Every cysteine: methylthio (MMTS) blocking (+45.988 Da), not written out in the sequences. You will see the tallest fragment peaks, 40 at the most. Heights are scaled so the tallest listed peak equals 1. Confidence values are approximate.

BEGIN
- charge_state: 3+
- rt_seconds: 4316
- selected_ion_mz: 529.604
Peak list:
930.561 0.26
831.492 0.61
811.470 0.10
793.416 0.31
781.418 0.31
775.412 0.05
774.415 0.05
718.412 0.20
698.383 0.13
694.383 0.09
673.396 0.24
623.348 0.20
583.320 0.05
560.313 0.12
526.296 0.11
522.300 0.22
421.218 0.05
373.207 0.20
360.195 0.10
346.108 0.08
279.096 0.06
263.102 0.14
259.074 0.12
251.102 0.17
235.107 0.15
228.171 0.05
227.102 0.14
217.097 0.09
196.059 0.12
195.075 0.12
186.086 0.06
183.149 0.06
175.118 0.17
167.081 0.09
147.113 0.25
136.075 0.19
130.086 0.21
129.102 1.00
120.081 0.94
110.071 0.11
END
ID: FDFNAAKPSVHPEK
P(correct): 0.90
Chemical formula: C73H107N19O21 | Bond coverage: 4 of 13 | Protein match: Peptide transporter PTR2 (PTR2, P32901) | Position in protein: 320-333 | Protein's organism: Saccharomyces cerevisiae | Measured neutral mass: 1585.790 Da
Peaks accounted for: imm H at 110.071, imm F at 120.081, y1-H2O at 129.102, y1-NH3 at 130.086, y1 at 147.113, a2 at 235.107, b2 at 263.102, y3 at 373.207, PSVH internal at 421.218, y7-H2O at 775.412, y7 at 793.416

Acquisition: Organism: Saccharomyces cerevisiae. The sample: material: whole cell lysate, affinity pulldown eluate; medium: YPD; time: mid-exponential phase. Enzyme used for proteolysis: trypsin. The peptides were measured on Q Exactive.